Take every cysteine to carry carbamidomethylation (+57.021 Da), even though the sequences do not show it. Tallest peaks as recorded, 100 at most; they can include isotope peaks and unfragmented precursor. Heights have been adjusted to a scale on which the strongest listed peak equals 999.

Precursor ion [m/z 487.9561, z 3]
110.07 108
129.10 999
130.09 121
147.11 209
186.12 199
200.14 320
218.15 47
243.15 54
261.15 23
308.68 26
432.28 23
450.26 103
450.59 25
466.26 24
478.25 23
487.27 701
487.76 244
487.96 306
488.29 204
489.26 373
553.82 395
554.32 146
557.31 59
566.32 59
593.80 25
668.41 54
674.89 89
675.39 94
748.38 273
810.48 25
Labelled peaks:
y1: 147.11
y2: 218.15
y4: 432.28
y6: 668.41
y8: 810.48
y11 2+: 553.82
y14 2+: 674.89
y14 3+: 450.26
b10 2+: 466.26
b12 2+: 566.32
y1-H2O: 129.10
y1-NH3: 130.09
b12-H2O 2+: 557.31
a3: 200.14
parent 3+: 487.96
int(GK): 186.12
int(GGK): 243.15
immonium H: 110.07
y14 3+ M+1: 450.59
parent 3+ M+1: 488.29
y11 2+ M+1: 554.32
y14 2+ M+1: 675.39
Best candidate: LGGKPAQAAHVTLAK
Certainty: 0.99
Mods: none
Molecular formula: C65H112N20O18
Monoisotopic mass: 1460.8463 Da
Error: +0.1 ppm
Bonds covered: 9 of 14
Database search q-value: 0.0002
Protein match: Agmatine deiminase (aguA, Q88R68)
Residues: 38-52
Species: Pseudomonas putida
Observed mass: 1460.846 Da
Order not fixed by the main ion series: G2-K4, P5-Q7

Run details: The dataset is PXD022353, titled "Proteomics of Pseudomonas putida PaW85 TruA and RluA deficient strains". Organism of origin: Pseudomonas putida KT2440. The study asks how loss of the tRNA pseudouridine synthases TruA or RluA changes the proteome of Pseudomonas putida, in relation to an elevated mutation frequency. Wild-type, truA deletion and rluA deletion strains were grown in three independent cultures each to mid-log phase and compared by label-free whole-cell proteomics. Sample conditions: strain: PaW85 (KT2440 isogenic); material: whole cells; genotype: wild type; medium: M9 glucose + casamino acids; time: mid-log phase. The peptides come from proteins digested with trypsin. MS used: LTQ Orbitrap XL.